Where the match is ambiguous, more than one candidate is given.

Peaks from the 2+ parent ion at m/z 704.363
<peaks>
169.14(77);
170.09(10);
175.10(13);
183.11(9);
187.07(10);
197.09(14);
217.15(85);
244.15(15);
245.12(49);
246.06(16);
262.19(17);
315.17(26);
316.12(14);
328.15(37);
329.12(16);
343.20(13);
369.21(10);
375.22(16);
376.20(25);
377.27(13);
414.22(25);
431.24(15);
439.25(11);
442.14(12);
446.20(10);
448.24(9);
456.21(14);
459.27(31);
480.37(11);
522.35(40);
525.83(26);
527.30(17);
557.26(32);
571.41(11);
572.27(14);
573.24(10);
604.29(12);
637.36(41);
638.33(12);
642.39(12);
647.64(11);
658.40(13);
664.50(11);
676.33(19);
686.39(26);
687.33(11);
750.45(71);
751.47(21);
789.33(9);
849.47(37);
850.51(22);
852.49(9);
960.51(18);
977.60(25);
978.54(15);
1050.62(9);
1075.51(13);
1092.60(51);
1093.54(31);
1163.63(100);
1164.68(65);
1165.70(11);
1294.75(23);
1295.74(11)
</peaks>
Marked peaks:
| m/z | ion |
|---|---|
| 262.19 | y2+ +DK |
| 375.22 | y3+ +L |
| 522.35 | y4+ +F |
| 637.36 | y5+ +D |
| 750.45 | y6+ +I |
| 849.47 | y7+ +V |
| 977.60 | y8+ +Q |
| 1092.60 | y9+ +D |
| 1163.63 | y10+ +A |
| 1294.75 | y11+ +M |
| 245.12 | b2+ +LM |
| 431.24 | b4+ +AD |
| 658.40 | b6+ +QV |
| 244.15 | y2-H2O+ |
| 960.51 | y8-NH3+ |
| 217.15 | a2+ |
| 638.33 | y5+ M+1 |
| 751.47 | y6+ M+1 |
| 850.51 | y7+ M+1 |
| 978.54 | y8+ M+1 |
| 1093.54 | y9+ M+1 |
| 1164.68 | y10+ M+1 |
| 1295.74 | y11+ M+1 |
Likeliest peptide: LMADQVIDFLDK
Match confidence: 0.99
Modified residues: none
Elemental formula: C63H102N14O20S
Calculated mass: 1406.7116 Da
Intensity explained: 53%
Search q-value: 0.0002
Neutral mass: 1406.711 Da
Order not shown by the fragments: D11-K12

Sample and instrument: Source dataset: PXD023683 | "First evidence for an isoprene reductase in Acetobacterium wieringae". Sample details: organism: enrichment culture (Acetobacterium wieringae and Comamonas sp.); material: cells; medium: H2/bicarbonate minimal medium; treatment: no isoprene; time: 10 days. Proteins were subjected to digestion with trypsin. Mass spectrometer: Orbitrap Fusion Lumos. Fragmentation method: HCD. Fragments were measured at unit resolution, so match them within 0.5 m/z.